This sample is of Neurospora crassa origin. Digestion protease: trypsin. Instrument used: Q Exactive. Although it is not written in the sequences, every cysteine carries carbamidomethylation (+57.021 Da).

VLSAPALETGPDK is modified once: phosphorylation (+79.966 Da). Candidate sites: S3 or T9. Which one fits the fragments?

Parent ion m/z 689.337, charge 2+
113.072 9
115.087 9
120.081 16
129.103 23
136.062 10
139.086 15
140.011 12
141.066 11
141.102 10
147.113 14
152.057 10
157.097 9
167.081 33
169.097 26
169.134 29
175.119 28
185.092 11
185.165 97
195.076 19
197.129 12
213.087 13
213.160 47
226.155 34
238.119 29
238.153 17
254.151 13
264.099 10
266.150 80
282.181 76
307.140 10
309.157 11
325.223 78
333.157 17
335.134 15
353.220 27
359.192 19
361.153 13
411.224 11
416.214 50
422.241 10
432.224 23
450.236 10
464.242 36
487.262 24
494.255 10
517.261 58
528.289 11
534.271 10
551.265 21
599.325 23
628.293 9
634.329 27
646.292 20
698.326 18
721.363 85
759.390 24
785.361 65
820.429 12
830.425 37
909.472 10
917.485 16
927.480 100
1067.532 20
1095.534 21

The site that agrees with y5 at 517.261, y8 at 830.425 and y9 at 927.480 is S3 and not T9. The modification is assigned to S3: VLS[Phospho]APALETGPDK.

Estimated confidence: 99%
Interpreted peaks: 129.103 y1-H2O; 147.113 y1; 185.165 a2; 213.160 b2; 282.181 b3-H3PO4; 353.220 b4-H3PO4; 359.192 y3; 411.224 internal-PALE; 416.214 y4; 464.242 y9++; 517.261 y5; 534.271 y11-H3PO4++; 628.293 y6-H2O; 759.390 y7; 830.425 y8; 909.472 y9-H2O; 927.480 y9; 1067.532 y11-H3PO4